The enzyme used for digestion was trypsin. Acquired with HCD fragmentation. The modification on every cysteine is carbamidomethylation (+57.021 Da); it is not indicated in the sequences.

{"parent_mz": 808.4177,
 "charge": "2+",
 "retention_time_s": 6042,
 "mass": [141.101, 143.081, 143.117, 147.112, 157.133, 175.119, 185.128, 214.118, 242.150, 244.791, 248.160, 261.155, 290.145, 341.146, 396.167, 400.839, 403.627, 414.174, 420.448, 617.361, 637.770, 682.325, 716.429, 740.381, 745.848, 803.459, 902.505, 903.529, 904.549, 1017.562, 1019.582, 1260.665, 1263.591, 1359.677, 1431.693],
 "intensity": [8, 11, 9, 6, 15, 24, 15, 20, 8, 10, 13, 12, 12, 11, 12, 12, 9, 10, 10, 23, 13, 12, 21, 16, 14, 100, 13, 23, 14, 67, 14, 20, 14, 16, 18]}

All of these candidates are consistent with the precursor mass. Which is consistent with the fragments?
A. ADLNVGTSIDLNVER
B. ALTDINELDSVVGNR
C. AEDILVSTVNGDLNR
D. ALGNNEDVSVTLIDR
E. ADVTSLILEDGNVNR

Option D, ALGNNEDVSVTLIDR.

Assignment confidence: confident
Labelled peaks:
a2 157.133
y1 175.119
b2 185.128
b3 242.150
y2 290.145
y5 617.361
y6 716.429
y7 803.459
y9 1017.562
y13 1431.693